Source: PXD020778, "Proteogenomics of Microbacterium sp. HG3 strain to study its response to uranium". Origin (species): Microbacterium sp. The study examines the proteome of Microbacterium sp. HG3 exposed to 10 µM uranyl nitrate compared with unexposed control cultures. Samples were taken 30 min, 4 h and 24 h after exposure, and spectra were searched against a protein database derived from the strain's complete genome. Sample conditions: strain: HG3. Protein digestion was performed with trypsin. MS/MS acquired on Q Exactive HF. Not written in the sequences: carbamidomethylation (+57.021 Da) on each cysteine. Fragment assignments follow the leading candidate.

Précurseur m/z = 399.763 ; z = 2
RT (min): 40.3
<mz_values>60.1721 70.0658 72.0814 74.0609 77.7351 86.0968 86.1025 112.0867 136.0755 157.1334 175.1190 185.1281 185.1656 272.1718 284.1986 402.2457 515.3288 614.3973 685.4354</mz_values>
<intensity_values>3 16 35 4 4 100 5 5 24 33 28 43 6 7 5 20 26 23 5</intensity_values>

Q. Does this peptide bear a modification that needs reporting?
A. No modification to report.

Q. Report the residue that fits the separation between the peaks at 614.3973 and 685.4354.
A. The difference is 71.0381, which corresponds to alanine (A), residue mass 71.0371.

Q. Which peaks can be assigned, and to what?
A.
| m/z | ion |
|---|---|
| 175.1190 | y1 |
| 402.2457 | y3 |
| 515.3288 | y4 |
| 614.3973 | y5 |
| 685.4354 | y6 |
| 185.1281 | b2 |
| 284.1986 | b3 |
| 157.1334 | a2 |
| 72.0814 | V immonium |
| 86.0968 | L/I immonium |
| 112.0867 | R-NH3 immonium |

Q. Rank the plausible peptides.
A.
- LAVLLNR - 95%

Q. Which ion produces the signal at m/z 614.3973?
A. m/z 614.3973 = y5; the last 5 residues (VLLNR), charge 1+.

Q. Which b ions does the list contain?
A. b2 and b3.

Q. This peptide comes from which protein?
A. Sugar ABC transporter permease (NS220_17055, A0A147ESW8, Microbacterium testaceum), residues 88 to 94 (not unique: other genes encoding it, 7).